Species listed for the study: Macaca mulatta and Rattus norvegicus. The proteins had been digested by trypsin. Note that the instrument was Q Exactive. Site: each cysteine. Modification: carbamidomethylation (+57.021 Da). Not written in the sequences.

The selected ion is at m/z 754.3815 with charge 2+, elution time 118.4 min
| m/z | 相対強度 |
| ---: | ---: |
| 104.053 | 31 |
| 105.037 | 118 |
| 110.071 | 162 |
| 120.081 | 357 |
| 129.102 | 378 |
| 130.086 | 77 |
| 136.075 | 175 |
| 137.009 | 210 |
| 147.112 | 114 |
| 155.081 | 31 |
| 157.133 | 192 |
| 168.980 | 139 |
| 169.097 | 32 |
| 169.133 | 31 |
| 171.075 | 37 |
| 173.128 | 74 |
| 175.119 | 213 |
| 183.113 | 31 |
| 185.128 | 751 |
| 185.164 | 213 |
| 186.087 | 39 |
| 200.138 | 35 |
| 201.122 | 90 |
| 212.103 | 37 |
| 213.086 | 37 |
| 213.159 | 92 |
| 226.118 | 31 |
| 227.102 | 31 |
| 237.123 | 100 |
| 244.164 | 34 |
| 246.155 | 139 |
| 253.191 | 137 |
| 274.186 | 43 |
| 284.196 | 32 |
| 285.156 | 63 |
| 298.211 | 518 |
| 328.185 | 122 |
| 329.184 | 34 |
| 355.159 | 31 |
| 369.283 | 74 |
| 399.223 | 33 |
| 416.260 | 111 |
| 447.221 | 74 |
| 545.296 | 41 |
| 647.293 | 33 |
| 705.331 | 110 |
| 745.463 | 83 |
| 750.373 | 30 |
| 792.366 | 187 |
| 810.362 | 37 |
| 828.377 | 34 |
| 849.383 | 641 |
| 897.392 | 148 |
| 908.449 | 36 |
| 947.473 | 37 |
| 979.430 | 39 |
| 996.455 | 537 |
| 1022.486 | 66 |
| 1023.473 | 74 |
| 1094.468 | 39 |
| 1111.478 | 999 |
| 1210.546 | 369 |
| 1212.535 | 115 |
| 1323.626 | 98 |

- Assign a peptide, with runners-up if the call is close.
  LALVDFGSCEAVAR, firm

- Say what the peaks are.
  - immonium F, 120.08
- a2, 157.13
- y1, 175.12
- b2, 185.13
- int LV-28, 185.16
- int LV, 213.16
- y2, 246.16
- int ALV, 284.20
- b3, 298.21
- int LVD, 328.19
- int ALVD, 399.22
- y4, 416.26
- y5, 545.30
- y6, 705.33
- y7, 792.37
- y8, 849.38
- y9-17, 979.43
- y9, 996.46
- y10, 1111.48
- y11, 1210.55
- y12, 1323.63

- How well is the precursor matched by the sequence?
  The calculated value is m/z 754.3823, and the resulting error is -1.1 ppm.